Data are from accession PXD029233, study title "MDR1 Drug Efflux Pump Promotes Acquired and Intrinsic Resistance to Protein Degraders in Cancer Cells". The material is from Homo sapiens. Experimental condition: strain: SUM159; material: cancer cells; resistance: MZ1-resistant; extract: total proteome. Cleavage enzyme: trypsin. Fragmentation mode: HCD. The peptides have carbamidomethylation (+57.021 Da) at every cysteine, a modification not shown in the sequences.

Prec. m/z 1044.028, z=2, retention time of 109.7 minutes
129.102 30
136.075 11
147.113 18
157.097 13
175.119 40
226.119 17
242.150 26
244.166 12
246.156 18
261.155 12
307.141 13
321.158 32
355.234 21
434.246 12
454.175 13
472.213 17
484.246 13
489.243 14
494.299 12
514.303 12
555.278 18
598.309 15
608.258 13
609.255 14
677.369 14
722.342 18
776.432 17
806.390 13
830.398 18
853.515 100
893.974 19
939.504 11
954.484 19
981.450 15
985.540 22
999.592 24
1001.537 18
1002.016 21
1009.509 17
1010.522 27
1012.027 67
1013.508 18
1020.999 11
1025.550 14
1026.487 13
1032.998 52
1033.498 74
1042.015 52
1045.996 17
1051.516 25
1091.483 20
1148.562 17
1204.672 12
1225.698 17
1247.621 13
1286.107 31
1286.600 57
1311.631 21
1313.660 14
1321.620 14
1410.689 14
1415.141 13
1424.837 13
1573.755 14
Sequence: KGNTLYVYGEDM[Oxidation]TPTLLR (very likely)
PTMs: oxidation on M12
Monoisotopic mass: 2086.0405 Da
From protein: Negative elongation factor E (NELFE, P18615)
Residues: 260-277
Protein's organism: Homo sapiens
Labelled peaks:
129.102 30 ?
136.075 11 Y immonium
147.113 18 ?
157.097 13 ?
175.119 40 y1
226.119 17 ?
242.150 26 ?
244.166 12 ?
246.156 18 ?
261.155 12 ?
307.141 13 ?
321.158 32 ?
355.234 21 ?
434.246 12 ?
454.175 13 ?
472.213 17 ?
484.246 13 ?
489.243 14 ?
494.299 12 ?
514.303 12 b5
555.278 18 ?
598.309 15 ?
608.258 13 ?
609.255 14 ?
677.369 14 b6
722.342 18 ?
776.432 17 b7
806.390 13 ?
830.398 18 ?
853.515 100 ?
893.974 19 ?
939.504 11 b8
954.484 19 ?
981.450 15 ?
985.540 22 ?
999.592 24 ?
1001.537 18 ?
1002.016 21 ?
1009.509 17 ?
1010.522 27 ?
1012.027 67 precursor-CH4SO 2+
1013.508 18 ?
1020.999 11 ?
1025.550 14 ?
1026.487 13 ?
1032.998 52 ?
1033.498 74 ?
1042.015 52 ?
1045.996 17 ?
1051.516 25 ?
1091.483 20 ?
1148.562 17 y10
1204.672 12 ?
1225.698 17 ?
1247.621 13 ?
1286.107 31 ?
1286.600 57 ?
1311.631 21 y11
1313.660 14 ?
1321.620 14 ?
1410.689 14 y12
1415.141 13 ?
1424.837 13 ?
1573.755 14 y13